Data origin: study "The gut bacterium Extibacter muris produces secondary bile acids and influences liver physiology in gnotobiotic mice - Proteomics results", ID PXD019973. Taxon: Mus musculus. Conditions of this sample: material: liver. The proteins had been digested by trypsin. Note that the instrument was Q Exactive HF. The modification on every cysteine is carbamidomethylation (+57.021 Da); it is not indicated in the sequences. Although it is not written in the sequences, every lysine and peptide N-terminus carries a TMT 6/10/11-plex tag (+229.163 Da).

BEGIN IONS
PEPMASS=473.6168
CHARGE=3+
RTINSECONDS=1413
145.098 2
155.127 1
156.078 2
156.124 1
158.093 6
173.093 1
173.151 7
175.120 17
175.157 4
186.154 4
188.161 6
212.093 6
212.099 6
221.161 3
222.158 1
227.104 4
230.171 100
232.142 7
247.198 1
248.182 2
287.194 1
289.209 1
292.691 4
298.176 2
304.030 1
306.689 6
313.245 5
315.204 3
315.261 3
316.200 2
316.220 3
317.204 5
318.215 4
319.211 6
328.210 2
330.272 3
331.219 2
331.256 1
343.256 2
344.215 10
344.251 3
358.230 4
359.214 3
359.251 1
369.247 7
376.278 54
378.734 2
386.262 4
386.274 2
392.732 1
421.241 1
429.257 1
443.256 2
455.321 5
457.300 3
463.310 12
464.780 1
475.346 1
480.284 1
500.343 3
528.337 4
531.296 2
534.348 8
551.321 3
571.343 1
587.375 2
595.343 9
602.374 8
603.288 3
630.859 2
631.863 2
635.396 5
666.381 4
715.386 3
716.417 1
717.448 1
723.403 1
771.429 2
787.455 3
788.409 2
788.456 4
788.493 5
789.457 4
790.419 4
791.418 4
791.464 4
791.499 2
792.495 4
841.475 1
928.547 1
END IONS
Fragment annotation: y1 = 376.278, y2 = 463.310, y3 = 534.348, y4 = 635.396, b1 = 386.274, b3(2+) = 306.689, b5(2+) = 392.732, b6(2+) = 443.256, y1-17 = 359.251, b3-17 = 595.343, b3-17(2+) = 298.176, b4-17 = 666.381, cleaved tag = 230.171
Candidate: RPEATTASK
Conf.: 99%
PTMs: only the fixed ones | Chemical formula: C55[13C]8H109N15[15N]2O19 | Monoisotopic mass: 1417.8295 Da | Matched intensity: 45% | Precursor neutral mass: 1417.829 Da | Order taken from the database: P2-E3, A4-T5